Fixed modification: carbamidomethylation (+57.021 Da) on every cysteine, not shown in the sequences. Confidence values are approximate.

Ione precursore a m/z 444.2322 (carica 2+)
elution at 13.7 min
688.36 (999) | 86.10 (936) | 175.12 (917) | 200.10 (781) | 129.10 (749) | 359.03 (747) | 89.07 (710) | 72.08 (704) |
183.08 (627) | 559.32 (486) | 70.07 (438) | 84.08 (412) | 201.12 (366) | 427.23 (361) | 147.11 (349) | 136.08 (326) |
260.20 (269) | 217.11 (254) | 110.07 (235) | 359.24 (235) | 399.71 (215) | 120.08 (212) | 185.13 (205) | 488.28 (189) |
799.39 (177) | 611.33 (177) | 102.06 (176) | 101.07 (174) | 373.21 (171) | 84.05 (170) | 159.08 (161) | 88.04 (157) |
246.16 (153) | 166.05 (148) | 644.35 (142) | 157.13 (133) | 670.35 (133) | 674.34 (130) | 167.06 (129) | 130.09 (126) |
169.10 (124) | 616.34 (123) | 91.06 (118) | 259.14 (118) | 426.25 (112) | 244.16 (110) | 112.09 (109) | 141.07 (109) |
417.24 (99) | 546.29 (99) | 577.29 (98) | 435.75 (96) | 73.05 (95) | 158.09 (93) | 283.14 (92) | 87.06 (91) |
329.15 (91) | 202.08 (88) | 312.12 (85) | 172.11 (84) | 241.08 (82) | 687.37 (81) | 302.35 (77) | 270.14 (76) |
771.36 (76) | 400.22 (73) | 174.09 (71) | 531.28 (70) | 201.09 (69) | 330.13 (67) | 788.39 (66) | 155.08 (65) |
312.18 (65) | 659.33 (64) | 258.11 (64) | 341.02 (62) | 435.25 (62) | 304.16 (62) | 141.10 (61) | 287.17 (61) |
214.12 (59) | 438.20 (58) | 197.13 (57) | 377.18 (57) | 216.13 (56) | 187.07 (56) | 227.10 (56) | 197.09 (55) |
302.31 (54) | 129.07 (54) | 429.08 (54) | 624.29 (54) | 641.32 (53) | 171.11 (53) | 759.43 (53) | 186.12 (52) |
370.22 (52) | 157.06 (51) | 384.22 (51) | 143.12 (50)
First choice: AQEAEIAR (99%)
Modifications: none
Formula: C36H62N12O14
Calculated mass: 886.4508 Da
Share of listed intensity explained: 37%
Backbone bonds with an ion: 6 of 7
Protein's organism: Giardia duodenalis
Precursor neutral mass: 886.450 Da
Residues the ladder does not order: A1-Q2
Peak annotations: {"84.05": "imm(E-H2O)", "86.10": "imm(L/I)", "101.07": "imm(Q)", "102.06": "imm(E)", "112.09": "imm(R-NH3)", "158.09": "y1-NH3", "172.11": "a2", "175.12": "y1", "183.08": "b2-NH3", "200.10": "b2", "246.16": "y2", "312.12": "b3-NH3", "329.15": "b3", "330.13": "int(EAE)", "359.24": "y3", "399.71": "y7-H2O²⁺", "488.28": "y4", "559.32": "y5", "624.29": "b6-H2O", "670.35": "y6-H2O", "688.36": "y6", "799.39": "y7-NH3"}

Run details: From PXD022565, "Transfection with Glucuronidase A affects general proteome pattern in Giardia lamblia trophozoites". Sample: Giardia duodenalis assemblage B. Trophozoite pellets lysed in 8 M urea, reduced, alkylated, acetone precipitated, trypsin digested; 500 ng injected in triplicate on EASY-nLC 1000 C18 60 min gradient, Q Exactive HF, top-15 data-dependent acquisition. Recorded for this sample: strain: WBC6; material: trophozoites; genotype: wild type (untransfected); medium: modified TYI-S-33. Cleavage enzyme: trypsin. Which instrument and fragmentation? Q Exactive HF and HCD.